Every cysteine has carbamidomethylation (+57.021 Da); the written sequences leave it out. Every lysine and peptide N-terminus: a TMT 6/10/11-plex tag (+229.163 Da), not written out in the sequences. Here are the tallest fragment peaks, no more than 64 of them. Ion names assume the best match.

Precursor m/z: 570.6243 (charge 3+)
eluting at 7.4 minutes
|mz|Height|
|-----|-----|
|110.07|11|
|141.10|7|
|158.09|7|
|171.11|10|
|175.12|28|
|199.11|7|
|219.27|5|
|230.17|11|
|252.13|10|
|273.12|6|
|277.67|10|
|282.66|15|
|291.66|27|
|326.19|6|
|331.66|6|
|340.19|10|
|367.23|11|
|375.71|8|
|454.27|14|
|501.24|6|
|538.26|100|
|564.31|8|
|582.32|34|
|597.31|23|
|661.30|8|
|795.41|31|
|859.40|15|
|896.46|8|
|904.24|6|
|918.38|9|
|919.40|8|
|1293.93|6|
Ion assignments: [(175.12, "y1 +R"), (661.30, "y5"), (859.40, "y7 +PT"), (367.23, "b1 +H"), (454.27, "b2 +S"), (582.32, "b3 +Q"), (291.66, "b3^2"), (340.19, "b4^2 +P"), (375.71, "b5^2 +A"), (158.09, "y1-NH3"), (597.31, "y5-CH4SO"), (795.41, "y7-CH4SO"), (896.46, "y8-CH4SO"), (564.31, "b3-H2O"), (282.66, "b3-H2O^2"), (171.11, "internal TP-CO"), (199.11, "internal TP"), (110.07, "immonium H"), (230.17, "whole tag")]
Ranking:
1) HSQPATPTPM[Oxidation]QNR, 99%
Calculated monoisotopic mass: 1708.8518 Da
Explained intensity: 61%

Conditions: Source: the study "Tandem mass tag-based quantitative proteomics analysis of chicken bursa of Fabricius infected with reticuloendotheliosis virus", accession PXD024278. The analysed material came from Gallus gallus. Recorded for this sample: strain: specific-pathogen-free chicken; material: bursa of Fabricius; fraction: 8. Digestion of the proteins employed trypsin. The spectra come from Q Exactive Plus, and fragmentation was by HCD.